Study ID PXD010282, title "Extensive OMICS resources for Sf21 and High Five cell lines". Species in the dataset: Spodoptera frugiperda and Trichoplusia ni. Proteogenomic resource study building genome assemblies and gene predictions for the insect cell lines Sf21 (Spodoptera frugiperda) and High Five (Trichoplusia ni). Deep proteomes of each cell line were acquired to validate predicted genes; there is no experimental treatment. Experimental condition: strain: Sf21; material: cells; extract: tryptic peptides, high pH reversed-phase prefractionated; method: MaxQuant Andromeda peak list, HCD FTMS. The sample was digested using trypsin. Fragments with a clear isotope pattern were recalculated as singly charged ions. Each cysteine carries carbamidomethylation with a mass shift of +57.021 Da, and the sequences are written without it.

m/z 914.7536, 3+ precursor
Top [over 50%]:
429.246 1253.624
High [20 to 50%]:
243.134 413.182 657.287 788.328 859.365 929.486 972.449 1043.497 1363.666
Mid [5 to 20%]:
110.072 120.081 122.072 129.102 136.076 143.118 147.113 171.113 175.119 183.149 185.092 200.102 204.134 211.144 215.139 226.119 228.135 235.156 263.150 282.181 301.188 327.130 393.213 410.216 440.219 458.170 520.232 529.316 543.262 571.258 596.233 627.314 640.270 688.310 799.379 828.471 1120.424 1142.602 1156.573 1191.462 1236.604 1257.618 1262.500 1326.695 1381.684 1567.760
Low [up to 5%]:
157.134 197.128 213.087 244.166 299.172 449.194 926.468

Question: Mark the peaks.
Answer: {"y_1": 175.12, "y_3": 449.19, "y_4": 520.23, "y_5": 657.29, "y_6": 788.33, "y_7": 859.37, "y_8": 972.45, "y_9": 1043.50, "y_10": 1156.57, "y_11": 1253.62, "y_11^2": 627.31, "y_12": 1381.68, "b_4": 458.17, "b_5": 571.26, "b_10": 1120.42, "b_11": 1191.46, "b_12": 1262.50, "y_11-NH3": 1236.60, "b_6-H2O": 640.27, "a_5": 543.26, "internal-AV-CO": 143.12, "internal-AV": 171.11, "internal-PL-CO": 183.15, "internal-PD-CO": 185.09, "internal-GAA": 200.10, "internal-PL": 211.14, "internal-PD": 213.09, "internal-QP": 226.12, "internal-NL": 228.14, "internal-PLA": 282.18, "internal-AVQ": 299.17, "internal-PDN": 327.13, "imm. H": 110.07}

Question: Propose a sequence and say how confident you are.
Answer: MPDNLSM[Oxidation]EEGAAVQPLAIAMHACNR [near certain]